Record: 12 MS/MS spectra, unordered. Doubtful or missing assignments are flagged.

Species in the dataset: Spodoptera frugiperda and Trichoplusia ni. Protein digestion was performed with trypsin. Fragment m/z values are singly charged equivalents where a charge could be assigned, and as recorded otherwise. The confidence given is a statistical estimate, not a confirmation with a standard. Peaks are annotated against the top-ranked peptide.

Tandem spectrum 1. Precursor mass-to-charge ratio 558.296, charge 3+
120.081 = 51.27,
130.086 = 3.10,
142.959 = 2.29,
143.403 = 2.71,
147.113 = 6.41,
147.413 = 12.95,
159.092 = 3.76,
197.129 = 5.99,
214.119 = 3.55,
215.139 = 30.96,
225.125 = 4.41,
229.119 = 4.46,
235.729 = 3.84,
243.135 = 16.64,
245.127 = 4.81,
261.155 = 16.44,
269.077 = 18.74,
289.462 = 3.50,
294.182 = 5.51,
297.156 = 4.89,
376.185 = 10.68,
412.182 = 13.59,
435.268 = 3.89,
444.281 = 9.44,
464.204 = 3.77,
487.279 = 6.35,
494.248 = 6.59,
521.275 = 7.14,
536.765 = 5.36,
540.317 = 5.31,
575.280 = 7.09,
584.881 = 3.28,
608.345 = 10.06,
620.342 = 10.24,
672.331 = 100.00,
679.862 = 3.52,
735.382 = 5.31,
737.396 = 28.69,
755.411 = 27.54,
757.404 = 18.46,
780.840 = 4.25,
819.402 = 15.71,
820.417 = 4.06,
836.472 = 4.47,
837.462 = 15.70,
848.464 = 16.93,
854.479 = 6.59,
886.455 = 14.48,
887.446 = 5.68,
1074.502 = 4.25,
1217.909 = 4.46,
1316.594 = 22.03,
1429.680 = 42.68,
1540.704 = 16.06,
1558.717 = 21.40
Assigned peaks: 147.113 -> y1 +K, 261.155 -> y2 +N, 376.185 -> y3 +N[+0.9840], 575.280 -> y5 +AQ, 672.331 -> y6 +P, 819.402 -> y7 +F, 679.862 -> y12^2+, 214.119 -> b2 +VN, 608.345 -> b6, 755.411 -> b7 +F, 854.479 -> b8 +V, 130.086 -> y1-17, 297.156 -> b3-18, 737.396 -> b7-18, 836.472 -> b8-18, 197.129 -> internal PV, 245.127 -> internal FP, 294.182 -> internal PPV, 412.182 -> internal PAQN[+0.9840], 540.317 -> internal PPVFV, 120.081 -> immonium F
Putative peptide: VNTPPVFVFPAQN[+0.9840]NK (0.90) / VNTPPVFVFPAQNN[+0.9840]K (0.05)

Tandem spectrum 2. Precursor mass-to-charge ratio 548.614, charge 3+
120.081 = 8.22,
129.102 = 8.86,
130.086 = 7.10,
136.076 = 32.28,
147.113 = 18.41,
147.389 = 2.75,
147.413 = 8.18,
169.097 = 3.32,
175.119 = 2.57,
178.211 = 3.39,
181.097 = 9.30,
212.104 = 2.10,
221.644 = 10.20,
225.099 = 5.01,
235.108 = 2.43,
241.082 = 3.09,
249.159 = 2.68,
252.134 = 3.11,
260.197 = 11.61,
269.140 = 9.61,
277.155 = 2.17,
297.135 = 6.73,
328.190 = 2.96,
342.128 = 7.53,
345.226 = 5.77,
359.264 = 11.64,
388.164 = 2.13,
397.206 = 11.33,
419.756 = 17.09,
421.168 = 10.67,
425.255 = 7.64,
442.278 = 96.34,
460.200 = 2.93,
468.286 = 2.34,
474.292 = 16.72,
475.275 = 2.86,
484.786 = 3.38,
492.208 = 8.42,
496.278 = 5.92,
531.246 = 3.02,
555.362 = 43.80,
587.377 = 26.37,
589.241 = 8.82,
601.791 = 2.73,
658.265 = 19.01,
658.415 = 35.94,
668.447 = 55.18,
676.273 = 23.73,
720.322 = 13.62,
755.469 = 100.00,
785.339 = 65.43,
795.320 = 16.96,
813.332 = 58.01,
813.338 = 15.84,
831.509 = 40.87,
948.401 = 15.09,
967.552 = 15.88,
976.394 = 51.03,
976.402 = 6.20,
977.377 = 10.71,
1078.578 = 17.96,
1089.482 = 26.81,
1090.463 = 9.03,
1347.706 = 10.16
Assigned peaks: 175.119 -> y1 +R, 345.226 -> y3 +LG, 442.278 -> y4 +P, 221.644 -> y4^2+, 555.362 -> y5 +L, 668.447 -> y6 +L, 831.509 -> y7 +Y, 484.786 -> y8^2+ +H, 676.273 -> b5, 813.332 -> b6 +H, 976.394 -> b7 +Y, 1089.482 -> b8 +L, 601.791 -> b9^2+ +L, 425.255 -> y4-17, 297.135 -> b2-18, 460.200 -> b3-18, 589.241 -> b4-18, 658.265 -> b5-18, 795.320 -> b6-18, 785.339 -> a6, 948.401 -> a7, 249.159 -> internal YL-28, 277.155 -> internal YL, 136.076 -> immonium Y
Putative peptide: QWYES[-18.0106]HYLLPLGR (0.45) / QWYE[-18.0106]SHYLLPLGR (0.35)

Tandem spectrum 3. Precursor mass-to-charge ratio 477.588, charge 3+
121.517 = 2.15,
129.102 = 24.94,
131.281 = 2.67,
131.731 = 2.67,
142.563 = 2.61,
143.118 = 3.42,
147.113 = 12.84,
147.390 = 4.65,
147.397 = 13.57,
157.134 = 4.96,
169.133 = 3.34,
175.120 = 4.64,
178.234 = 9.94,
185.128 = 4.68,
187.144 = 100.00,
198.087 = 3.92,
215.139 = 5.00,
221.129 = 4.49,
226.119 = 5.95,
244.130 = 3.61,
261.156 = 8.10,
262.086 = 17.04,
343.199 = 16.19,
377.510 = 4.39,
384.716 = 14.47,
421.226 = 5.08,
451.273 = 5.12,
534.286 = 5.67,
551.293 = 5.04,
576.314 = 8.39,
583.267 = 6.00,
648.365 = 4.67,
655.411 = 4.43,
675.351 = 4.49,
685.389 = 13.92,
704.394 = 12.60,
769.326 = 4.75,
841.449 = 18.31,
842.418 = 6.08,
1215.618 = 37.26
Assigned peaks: 147.113 -> y1 +K, 261.156 -> y2 +N, 534.286 -> y5 +TTA, 704.394 -> y7 +AV, 841.449 -> y8 +H, 421.226 -> y8^2+, 551.293 -> y10^2+ +M[+15.9949]I, 1215.618 -> y11 +N, 215.139 -> b2 +TI, 129.102 -> y1-18, 244.130 -> y2-17, 187.144 -> a2, 262.086 -> internal NM[+15.9949]
Putative peptide: TINM[+15.9949]IHAVTTANK picked at isotope +1 (0.99)

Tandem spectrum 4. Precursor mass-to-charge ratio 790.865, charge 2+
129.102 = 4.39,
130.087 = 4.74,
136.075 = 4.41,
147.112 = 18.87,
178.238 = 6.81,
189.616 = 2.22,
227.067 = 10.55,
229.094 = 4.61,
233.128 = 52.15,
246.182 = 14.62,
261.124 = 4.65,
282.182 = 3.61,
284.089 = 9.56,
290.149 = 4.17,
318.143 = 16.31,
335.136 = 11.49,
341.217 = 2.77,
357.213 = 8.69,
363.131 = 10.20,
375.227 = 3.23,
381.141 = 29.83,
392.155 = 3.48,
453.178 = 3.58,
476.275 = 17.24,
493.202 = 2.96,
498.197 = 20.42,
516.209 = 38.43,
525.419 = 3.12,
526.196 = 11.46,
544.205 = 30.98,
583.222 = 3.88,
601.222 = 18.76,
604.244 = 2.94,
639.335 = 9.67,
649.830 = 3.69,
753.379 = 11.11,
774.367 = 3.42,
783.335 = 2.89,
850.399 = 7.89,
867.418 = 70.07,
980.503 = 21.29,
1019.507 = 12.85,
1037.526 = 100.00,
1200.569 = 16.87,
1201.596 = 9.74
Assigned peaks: 147.112 -> y1 +K, 246.182 -> y2 +V, 375.227 -> y3 +E, 476.275 -> y4 +T, 639.335 -> y5 +Y, 753.379 -> y6 +N, 867.418 -> y7 +N, 980.503 -> y8 +I, 1037.526 -> y9 +G, 1200.569 -> y10 +Y, 227.067 -> b2 +EN[-17.0265], 284.089 -> b3 +G, 381.141 -> b4 +P, 544.205 -> b5 +Y, 601.222 -> b6 +G, 129.102 -> y1-18, 130.087 -> y1-17, 357.213 -> y3-18, 850.399 -> y7-17, 1019.507 -> y9-18, 363.131 -> b4-18, 526.196 -> b5-18, 583.222 -> b6-18, 516.209 -> a5, 229.094 -> internal NN, 233.128 -> internal PY-28, 261.124 -> internal PY, 318.143 -> internal GPY, 392.155 -> internal NNY, 493.202 -> internal NNYT, 136.075 -> immonium Y
Putative peptide: EN[-17.0265]GPYGINNYTEVK (0.75)

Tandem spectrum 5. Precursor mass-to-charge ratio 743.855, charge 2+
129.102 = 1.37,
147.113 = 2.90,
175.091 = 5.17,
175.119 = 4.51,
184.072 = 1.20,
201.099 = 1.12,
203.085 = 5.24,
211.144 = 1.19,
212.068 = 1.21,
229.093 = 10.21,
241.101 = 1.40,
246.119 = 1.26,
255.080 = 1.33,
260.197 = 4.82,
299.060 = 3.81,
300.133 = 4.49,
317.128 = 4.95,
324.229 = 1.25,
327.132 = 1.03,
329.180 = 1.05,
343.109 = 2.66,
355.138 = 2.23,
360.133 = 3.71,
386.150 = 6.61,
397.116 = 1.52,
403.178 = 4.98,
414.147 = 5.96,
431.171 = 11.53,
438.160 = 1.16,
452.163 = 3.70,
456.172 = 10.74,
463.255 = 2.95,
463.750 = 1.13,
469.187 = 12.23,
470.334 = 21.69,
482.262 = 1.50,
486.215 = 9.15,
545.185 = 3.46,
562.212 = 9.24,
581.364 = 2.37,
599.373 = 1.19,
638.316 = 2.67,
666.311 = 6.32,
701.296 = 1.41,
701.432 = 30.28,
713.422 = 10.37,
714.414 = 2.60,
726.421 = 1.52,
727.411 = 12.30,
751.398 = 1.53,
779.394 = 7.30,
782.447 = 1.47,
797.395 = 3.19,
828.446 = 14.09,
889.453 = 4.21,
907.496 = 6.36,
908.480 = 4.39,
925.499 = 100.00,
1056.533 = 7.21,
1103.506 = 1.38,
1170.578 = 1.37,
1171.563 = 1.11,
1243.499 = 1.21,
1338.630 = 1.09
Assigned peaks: 147.113 -> y1 +K, 260.197 -> y2 +L, 470.334 -> y4 +PI, 599.373 -> y5 +E, 713.422 -> y6 +N, 828.446 -> y7 +N[+0.9840], 925.499 -> y8 +P, 463.255 -> y8^2+, 1056.533 -> y9 +M, 1170.578 -> y10 +N, 203.085 -> b2 +MA, 317.128 -> b3 +N, 431.171 -> b4 +N, 562.212 -> b5 +M, 129.102 -> y1-18, 581.364 -> y5-18, 907.496 -> y8-18, 908.480 -> y8-17, 1338.630 -> y12-17, 414.147 -> b4-17, 545.185 -> b5-17, 175.091 -> a2, 403.178 -> a4, 201.099 -> internal NN-28, 211.144 -> internal PI, 229.093 -> internal NN, 300.133 -> internal ANN, 324.229 -> internal PIL, 327.132 -> internal PN[+0.9840]N, 360.133 -> internal NNM, 456.172 -> internal PN[+0.9840]NE, 666.311 -> internal PN[+0.9840]NEPI
Putative peptide: MANNMPN[+0.9840]NEPILK (0.70) / MANNMPNN[+0.9840]EPILK (0.30)

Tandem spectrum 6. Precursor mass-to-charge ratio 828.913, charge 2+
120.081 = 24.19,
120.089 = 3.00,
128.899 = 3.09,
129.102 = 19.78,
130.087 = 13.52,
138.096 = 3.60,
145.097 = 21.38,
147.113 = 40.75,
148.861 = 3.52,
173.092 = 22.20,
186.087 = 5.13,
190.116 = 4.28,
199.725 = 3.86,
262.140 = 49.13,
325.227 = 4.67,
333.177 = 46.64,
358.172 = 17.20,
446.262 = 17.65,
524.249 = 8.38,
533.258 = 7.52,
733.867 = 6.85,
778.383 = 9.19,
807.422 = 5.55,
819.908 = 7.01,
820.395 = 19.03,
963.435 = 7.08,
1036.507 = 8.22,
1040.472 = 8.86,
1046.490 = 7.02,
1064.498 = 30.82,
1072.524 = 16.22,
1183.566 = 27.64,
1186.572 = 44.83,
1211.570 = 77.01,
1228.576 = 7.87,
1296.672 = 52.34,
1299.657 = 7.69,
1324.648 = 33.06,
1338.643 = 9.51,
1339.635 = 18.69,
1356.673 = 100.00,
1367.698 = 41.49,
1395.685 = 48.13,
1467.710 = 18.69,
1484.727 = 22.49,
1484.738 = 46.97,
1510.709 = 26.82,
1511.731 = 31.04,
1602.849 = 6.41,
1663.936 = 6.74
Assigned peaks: 147.113 -> y1 +K, 262.140 -> y2 +D, 333.177 -> y3 +A, 446.262 -> y4 +L, 1072.524 -> y9, 1186.572 -> y10 +N, 1299.657 -> y11 +L, 1356.673 -> y12 +G, 1484.738 -> y13 +Q, 778.383 -> y14^2+ +A, 173.092 -> b2 +TA, 358.172 -> b4 +QG, 1064.498 -> b10, 1211.570 -> b11 +F, 1324.648 -> b12 +L, 1395.685 -> b13 +A, 1510.709 -> b14 +D, 129.102 -> y1-18, 130.087 -> y1-17, 1467.710 -> y13-17, 733.867 -> y13-18^2+, 1046.490 -> b10-18, 145.097 -> a2, 1036.507 -> a10, 1183.566 -> a11, 1367.698 -> a13, 819.908 -> precursor-18^2+, 820.395 -> precursor-17^2+, 186.087 -> internal QG, 120.081 -> immonium F
Putative peptide: TAQGLNELNTFLADK plus a sodium ion in place of a proton (+21.982 Da), site not determined (0.90)

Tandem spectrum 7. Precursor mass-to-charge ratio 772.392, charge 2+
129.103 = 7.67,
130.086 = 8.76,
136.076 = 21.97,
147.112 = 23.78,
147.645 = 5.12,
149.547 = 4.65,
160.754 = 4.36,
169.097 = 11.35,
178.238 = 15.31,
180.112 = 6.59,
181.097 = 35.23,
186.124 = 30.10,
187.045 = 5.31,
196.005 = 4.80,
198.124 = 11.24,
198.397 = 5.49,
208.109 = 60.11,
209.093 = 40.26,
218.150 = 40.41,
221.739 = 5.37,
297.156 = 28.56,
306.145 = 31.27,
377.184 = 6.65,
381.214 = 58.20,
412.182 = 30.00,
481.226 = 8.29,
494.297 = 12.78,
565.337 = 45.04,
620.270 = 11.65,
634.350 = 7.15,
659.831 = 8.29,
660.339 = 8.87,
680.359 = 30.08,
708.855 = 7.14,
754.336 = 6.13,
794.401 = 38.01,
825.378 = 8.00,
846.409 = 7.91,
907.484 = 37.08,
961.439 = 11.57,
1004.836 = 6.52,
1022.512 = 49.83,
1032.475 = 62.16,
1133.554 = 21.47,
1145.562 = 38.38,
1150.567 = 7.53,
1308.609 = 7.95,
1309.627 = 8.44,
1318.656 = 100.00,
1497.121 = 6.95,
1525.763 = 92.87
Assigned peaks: 147.112 -> y1 +K, 218.150 -> y2 +A, 381.214 -> y3 +Y, 494.297 -> y4 +I, 565.337 -> y5 +A, 680.359 -> y6 +N[+0.9840], 794.401 -> y7 +N, 907.484 -> y8 +L, 1022.512 -> y9 +D, 1150.567 -> y10 +Q, 1318.656 -> y12 +PA, 659.831 -> y12^2+, 129.103 -> y1-18, 130.086 -> y1-17, 1133.554 -> y10-17, 208.109 -> b2-18, 209.093 -> b2-17, 306.145 -> b3-17, 377.184 -> b4-17, 620.270 -> b6-17, 846.409 -> b8-18, 961.439 -> b9-18, 1032.475 -> b10-18, 1145.562 -> b11-18, 1308.609 -> b12-18, 198.124 -> a2, 169.097 -> internal PA, 297.156 -> internal PAQ, 412.182 -> internal PAQD, 136.076 -> immonium Y
Putative peptide: QPPAQDLNN[+0.9840]AIYAK (0.98)

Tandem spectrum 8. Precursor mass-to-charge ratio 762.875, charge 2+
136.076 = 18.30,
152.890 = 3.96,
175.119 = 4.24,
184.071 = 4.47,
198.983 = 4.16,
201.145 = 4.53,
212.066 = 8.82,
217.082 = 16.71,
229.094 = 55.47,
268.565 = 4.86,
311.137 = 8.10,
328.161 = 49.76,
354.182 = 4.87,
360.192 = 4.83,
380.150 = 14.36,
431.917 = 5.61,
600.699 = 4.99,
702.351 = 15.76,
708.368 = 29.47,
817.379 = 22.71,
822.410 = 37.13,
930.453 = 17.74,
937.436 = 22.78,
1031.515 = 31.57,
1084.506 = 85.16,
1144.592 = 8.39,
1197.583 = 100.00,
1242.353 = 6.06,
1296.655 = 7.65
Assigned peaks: 175.119 -> y1 +R, 708.368 -> y6, 822.410 -> y7 +N, 937.436 -> y8 +D, 1084.506 -> y9 +F, 1197.583 -> y10 +L, 1296.655 -> y11 +V, 229.094 -> b2 +NN, 328.161 -> b3 +V, 817.379 -> b7, 212.066 -> b2-17, 311.137 -> b3-17, 136.076 -> immonium Y
Putative peptide: NNVLFDNP[+15.9949]GTVYR (0.65)

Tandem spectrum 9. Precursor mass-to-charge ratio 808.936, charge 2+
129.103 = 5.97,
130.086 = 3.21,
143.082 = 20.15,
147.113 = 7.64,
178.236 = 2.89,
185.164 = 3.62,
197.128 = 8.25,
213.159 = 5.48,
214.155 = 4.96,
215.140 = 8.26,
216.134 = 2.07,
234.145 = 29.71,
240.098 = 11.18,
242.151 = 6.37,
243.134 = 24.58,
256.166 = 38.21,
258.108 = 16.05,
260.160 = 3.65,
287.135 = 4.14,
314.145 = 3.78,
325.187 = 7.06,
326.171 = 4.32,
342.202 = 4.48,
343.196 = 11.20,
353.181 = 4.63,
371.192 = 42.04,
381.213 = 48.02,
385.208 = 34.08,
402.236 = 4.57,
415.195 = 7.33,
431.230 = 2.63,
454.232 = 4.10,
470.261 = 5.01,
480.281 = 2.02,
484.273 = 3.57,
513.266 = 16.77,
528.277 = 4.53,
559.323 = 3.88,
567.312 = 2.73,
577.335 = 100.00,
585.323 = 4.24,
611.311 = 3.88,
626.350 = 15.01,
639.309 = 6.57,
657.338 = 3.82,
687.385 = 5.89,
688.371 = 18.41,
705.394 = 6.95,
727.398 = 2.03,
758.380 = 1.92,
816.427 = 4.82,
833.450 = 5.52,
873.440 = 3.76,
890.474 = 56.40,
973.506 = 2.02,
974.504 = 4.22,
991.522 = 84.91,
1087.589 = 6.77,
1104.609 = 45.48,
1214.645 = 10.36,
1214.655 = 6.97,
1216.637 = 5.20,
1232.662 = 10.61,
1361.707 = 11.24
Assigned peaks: 147.113 -> y1 +K, 234.145 -> y2 +S, 381.213 -> y3 +F, 480.281 -> y4 +V, 577.335 -> y5 +P, 705.394 -> y6 +Q, 833.450 -> y7 +Q, 890.474 -> y8 +G, 991.522 -> y9 +T, 1104.609 -> y10 +L, 1232.662 -> y11 +Q, 1361.707 -> y12 +E, 143.082 -> b1 +[+43.0058]-V, 256.166 -> b2 +L, 385.208 -> b3 +E, 513.266 -> b4 +Q, 626.350 -> b5 +L, 727.398 -> b6 +T, 129.103 -> y1-18, 130.086 -> y1-17, 216.134 -> y2-18, 559.323 -> y5-18, 687.385 -> y6-18, 688.371 -> y6-17, 816.427 -> y7-17, 873.440 -> y8-17, 973.506 -> y9-18, 1087.589 -> y10-17, 1214.655 -> y11-18, 197.128 -> internal PV, 214.155 -> internal QL-28, 215.140 -> internal LT, 240.098 -> internal EQ-18, 242.151 -> internal QL, 243.134 -> internal LE, 258.108 -> internal EQ, 287.135 -> internal TGQ, 314.145 -> internal GQQ, 325.187 -> internal QPV, 343.196 -> internal QLT, 353.181 -> internal LEQ-18, 371.192 -> internal LEQ, 415.195 -> internal TGQQ, 431.230 -> internal PVFS, 484.273 -> internal LEQL
Putative peptide: [+43.0058]-VLEQLTGQQPVFSK (0.90)

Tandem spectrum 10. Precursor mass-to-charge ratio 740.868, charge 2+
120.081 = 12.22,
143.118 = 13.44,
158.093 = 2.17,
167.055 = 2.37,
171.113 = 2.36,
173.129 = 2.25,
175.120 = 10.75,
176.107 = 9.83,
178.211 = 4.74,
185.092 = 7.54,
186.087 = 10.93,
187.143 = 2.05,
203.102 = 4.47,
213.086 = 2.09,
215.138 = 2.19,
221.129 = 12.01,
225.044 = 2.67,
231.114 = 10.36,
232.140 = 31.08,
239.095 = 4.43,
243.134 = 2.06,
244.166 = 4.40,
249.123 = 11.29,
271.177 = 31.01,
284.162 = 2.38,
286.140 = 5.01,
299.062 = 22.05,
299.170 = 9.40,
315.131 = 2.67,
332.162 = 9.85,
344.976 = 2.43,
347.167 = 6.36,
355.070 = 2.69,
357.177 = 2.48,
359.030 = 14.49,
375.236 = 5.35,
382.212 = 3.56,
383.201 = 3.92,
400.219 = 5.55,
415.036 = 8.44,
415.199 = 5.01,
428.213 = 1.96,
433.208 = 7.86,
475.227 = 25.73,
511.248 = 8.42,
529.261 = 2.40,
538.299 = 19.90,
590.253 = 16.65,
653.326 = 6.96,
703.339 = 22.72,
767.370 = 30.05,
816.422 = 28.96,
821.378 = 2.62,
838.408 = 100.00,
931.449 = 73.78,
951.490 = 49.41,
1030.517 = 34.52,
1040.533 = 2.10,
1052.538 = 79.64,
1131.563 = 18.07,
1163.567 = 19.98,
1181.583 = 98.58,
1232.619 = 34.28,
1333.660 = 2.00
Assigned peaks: 175.120 -> y1 +R, 232.140 -> y2 +G, 347.167 -> y3 +N[+0.9840], 475.227 -> y4 +Q, 590.253 -> y5 +D, 703.339 -> y6 +L, 816.422 -> y7 +L, 931.449 -> y8 +D, 1030.517 -> y9 +V, 1131.563 -> y10 +T, 1232.619 -> y11 +T, 1333.660 -> y12 +T, 249.123 -> b2 +FT, 158.093 -> y1-17, 231.114 -> b2-18, 332.162 -> b3-18, 433.208 -> b4-18, 221.129 -> a2, 357.177 -> internal LDQ, 120.081 -> immonium F
Putative peptide: FTTTVDLLDQN[+0.9840]GR (0.99)

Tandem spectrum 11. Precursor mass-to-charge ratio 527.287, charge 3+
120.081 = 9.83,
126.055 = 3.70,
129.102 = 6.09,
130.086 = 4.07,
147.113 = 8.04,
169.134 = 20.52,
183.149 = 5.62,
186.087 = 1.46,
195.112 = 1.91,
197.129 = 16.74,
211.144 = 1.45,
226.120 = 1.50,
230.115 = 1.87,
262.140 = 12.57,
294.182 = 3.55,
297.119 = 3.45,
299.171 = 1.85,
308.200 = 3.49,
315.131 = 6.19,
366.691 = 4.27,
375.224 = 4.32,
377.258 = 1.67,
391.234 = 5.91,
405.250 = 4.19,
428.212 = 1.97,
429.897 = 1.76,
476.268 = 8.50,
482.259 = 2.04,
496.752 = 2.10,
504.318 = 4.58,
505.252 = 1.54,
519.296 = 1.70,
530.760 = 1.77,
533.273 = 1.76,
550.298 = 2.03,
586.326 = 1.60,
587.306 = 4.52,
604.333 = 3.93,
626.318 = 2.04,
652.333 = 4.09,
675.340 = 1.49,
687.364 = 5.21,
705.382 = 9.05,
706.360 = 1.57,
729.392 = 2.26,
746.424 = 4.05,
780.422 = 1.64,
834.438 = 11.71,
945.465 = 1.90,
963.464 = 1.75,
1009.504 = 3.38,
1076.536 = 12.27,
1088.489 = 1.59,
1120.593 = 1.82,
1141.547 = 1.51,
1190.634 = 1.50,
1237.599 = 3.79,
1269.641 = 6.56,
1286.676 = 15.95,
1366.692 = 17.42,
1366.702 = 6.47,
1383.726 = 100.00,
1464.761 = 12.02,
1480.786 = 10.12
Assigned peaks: 147.113 -> y1 +K, 262.140 -> y2 +D, 375.224 -> y3 +L, 476.268 -> y4 +T, 604.333 -> y5 +Q, 687.364 -> y6 +T[-18.0106], 834.438 -> y7 +F, 1076.536 -> y9 +NQ, 1286.676 -> y11 +PI, 1383.726 -> y12 +P, 1480.786 -> y13 +P, 197.129 -> b2 +VP, 294.182 -> b3 +P, 391.234 -> b4 +P, 504.318 -> b5 +I, 746.424 -> b7 +NQ, 129.102 -> y1-18, 130.086 -> y1-17, 586.326 -> y5-18, 587.306 -> y5-17, 945.465 -> y8-17, 1269.641 -> y11-17, 1366.702 -> y12-17, 729.392 -> b7-17, 169.134 -> a2, 183.149 -> internal PI-28, 195.112 -> internal PP, 211.144 -> internal PI, 230.115 -> internal QT, 308.200 -> internal PPI, 405.250 -> internal PPPI, 519.296 -> internal PPPIN, 550.298 -> internal PPINQ, 120.081 -> immonium F
Putative peptide: VPPPINQFT[-18.0106]QTLDK (0.80)

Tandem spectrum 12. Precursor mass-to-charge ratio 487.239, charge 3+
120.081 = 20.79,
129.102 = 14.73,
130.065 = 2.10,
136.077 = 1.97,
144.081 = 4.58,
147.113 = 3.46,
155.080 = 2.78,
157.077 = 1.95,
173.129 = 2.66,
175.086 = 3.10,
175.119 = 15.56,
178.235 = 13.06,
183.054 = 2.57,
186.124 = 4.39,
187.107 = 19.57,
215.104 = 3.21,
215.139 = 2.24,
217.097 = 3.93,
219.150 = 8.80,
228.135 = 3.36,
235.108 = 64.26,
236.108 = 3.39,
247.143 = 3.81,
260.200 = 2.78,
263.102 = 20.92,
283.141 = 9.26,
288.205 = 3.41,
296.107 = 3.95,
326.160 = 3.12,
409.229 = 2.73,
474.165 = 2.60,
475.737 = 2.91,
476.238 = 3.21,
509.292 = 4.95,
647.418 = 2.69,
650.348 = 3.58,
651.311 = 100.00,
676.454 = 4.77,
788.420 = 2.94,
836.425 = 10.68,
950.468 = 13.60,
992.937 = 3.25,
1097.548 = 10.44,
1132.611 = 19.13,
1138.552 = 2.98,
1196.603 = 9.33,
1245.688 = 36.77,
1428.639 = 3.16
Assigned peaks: 175.119 -> y1 +R, 651.311 -> y5, 326.160 -> y5^2+, 836.425 -> y7 +GK, 950.468 -> y8 +N, 475.737 -> y8^2+, 1196.603 -> y10 +VF, 263.102 -> b2 +DF, 235.108 -> a2, 186.124 -> internal GK, 219.150 -> internal FV-28, 247.143 -> internal FV, 120.081 -> immonium F, 136.077 -> immonium Y, 476.238 -> y8^2+ 13C
Putative peptide: DFVFNGKPYTDR picked at isotope +1 (0.99)